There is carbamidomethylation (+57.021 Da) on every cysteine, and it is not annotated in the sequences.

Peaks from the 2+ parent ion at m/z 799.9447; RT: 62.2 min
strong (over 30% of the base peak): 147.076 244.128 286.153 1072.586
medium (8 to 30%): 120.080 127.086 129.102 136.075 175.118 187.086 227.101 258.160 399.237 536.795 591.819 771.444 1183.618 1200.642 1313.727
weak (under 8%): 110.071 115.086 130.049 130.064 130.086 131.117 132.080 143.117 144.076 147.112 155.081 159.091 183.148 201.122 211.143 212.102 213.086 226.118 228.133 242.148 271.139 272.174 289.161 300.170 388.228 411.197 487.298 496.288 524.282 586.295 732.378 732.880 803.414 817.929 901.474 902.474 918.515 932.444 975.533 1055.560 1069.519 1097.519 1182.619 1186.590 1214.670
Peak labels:
175.118  y1
289.161  y2
388.228  y3
487.298  y4
771.444  y7
918.515  y8
975.533  y9
1072.586  y10
536.795  y10²⁺
1200.642  y11
1313.727  y12
286.153  b2
399.237  b3
1055.560  y10-NH3
1183.618  y11-NH3
258.160  a2
127.086  internal PG-CO
155.081  internal PG
226.118  internal QP
228.133  internal NI
242.148  internal IQ
272.174  internal WI-CO
300.170  internal WI
586.295  internal PGFGNI
120.080  Imm-F
159.091  Imm-W
Possible sequences:
1. VWIQPGFGNIVVNR, probability 99%
Precursor mass error: +1.2 ppm
Bond coverage: 10 of 13
Protein match: 30S ribosomal protein S9 (PTTT1_LOCUS25924, A0A8J9X5G5)
Location: 28-41
Taxon: Phaeodactylum tricornutum
Neutral mass: 1597.875 Da
Residues the ladder does not order: V1-W2, G8-I10

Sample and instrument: Organism: Phaeodactylum tricornutum. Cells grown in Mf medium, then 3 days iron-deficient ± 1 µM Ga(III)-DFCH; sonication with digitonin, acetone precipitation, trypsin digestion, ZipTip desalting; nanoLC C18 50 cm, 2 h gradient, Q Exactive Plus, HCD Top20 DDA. Sample conditions: material: cells. Cleavage enzyme: trypsin. Measurements were performed with Q Exactive Plus as the instrument.